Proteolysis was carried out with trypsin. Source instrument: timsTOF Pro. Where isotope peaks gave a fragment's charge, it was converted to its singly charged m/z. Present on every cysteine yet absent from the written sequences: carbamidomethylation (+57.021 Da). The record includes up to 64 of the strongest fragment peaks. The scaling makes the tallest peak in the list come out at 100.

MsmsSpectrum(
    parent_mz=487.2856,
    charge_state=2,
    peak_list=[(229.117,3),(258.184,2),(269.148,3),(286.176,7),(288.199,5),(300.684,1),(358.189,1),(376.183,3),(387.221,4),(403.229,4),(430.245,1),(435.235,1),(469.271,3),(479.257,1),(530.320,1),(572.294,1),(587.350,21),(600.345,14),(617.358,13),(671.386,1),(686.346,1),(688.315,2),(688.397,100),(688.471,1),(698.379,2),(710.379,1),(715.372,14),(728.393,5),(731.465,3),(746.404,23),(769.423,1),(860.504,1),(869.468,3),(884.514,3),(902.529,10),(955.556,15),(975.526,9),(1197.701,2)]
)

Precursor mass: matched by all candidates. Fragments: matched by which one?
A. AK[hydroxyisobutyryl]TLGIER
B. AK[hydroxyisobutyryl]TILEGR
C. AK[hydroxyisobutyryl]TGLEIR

Best fit: C

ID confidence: strong
Assigned peaks: 258.184 = a2, 269.148 = b2-17, 286.176 = b2, 288.199 = y2, 387.221 = b3, 530.320 = y4, 587.350 = y5, 688.397 = y6, 884.514 = y7-18, 902.529 = y7